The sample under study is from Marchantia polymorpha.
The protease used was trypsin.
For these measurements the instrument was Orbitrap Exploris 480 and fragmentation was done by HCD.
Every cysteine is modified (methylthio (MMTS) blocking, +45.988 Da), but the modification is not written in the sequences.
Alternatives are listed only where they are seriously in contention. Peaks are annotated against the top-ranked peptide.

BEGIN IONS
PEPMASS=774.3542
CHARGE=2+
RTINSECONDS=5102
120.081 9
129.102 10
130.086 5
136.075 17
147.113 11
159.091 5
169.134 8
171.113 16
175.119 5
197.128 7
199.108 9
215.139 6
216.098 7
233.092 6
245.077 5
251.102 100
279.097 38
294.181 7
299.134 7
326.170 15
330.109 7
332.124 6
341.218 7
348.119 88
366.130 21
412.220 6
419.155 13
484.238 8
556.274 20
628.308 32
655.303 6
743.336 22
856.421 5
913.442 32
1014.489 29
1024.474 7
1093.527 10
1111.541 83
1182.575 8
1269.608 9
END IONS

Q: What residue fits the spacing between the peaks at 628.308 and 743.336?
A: The peaks are 115.028 apart, matching aspartate (D) with residue mass 115.027.

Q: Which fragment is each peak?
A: 147.113 -> y1 +K, 294.181 -> y2 +F, 628.308 -> y5 +GNY, 743.336 -> y6 +D, 856.421 -> y7 +I, 913.442 -> y8 +G, 1014.489 -> y9 +T, 1111.541 -> y10 +P, 556.274 -> y10^2+, 1182.575 -> y11 +A, 1269.608 -> y12 +S, 279.097 -> b2 +DY, 366.130 -> b3 +S, 129.102 -> y1-H2O, 130.086 -> y1-NH3, 1093.527 -> y10-H2O, 348.119 -> b3-H2O, 419.155 -> b4-H2O, 251.102 -> a2, 171.113 -> int. GI, 199.108 -> int. PT, 484.238 -> int. PTGID, 120.081 -> immonium F, 136.075 -> immonium Y

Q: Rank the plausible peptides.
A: DYSAPTGIDGNYFK - firm

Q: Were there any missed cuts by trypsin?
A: No, none.

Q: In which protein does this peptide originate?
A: Cupin type-1 domain-containing protein (AXG93_1953s1400, A0A176VQJ5), residues 29 to 42; it is shared, with other genes numbering 1.

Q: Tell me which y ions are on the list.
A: y1, y2, y5, y6, y7, y8, y9, y10, y11 and y12.

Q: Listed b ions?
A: b2 and b3.